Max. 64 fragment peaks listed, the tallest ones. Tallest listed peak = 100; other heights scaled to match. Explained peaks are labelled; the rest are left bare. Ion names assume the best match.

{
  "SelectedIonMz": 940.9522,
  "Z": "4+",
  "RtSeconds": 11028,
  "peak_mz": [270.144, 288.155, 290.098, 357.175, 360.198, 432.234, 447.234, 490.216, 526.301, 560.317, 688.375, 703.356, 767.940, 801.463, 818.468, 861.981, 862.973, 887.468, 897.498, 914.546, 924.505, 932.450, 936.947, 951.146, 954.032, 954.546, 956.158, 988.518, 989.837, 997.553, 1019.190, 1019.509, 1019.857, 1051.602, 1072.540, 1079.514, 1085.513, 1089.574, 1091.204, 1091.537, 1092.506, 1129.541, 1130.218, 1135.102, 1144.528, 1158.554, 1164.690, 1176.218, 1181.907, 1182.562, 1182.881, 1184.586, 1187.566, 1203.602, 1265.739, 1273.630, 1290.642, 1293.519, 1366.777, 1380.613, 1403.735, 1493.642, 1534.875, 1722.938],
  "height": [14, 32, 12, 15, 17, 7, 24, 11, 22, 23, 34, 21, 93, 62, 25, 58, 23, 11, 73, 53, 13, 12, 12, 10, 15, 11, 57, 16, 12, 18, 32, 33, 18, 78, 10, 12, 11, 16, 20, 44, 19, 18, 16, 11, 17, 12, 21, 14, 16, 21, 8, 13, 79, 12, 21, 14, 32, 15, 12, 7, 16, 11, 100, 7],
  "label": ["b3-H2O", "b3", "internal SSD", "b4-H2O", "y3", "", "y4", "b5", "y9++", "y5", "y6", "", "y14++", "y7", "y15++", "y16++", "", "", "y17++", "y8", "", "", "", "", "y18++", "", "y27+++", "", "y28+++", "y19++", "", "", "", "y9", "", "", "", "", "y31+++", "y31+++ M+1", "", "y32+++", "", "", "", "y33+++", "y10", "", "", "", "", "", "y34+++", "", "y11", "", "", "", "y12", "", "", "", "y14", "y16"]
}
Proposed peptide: TVSSDGC[Carbamidomethyl]STPSREEGGC[Carbamidomethyl]SLASTPATTLHLLQLSGQR
Estimated confidence: almost certain
Modified residues: carbamidomethylation on C7 and carbamidomethylation on C17
Formula: C152H254N48O59S2
Theoretical neutral mass: 3759.7792 Da
Mass error: +0.1 ppm
Intensity explained: 68%
Species: Homo sapiens
Order not shown by the fragments: T1-V2, G6-S8, P10-C17, P23-A24, G34-R36

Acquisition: Species of origin: Homo sapiens. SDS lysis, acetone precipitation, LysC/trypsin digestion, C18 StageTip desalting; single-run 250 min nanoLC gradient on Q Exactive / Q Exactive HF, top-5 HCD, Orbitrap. Sample conditions: material: high-grade serous ovarian tumour tissue; clinical group: high-grade serous ovarian cancer. Protease for the digest: trypsin. Fragmentation was carried out by HCD.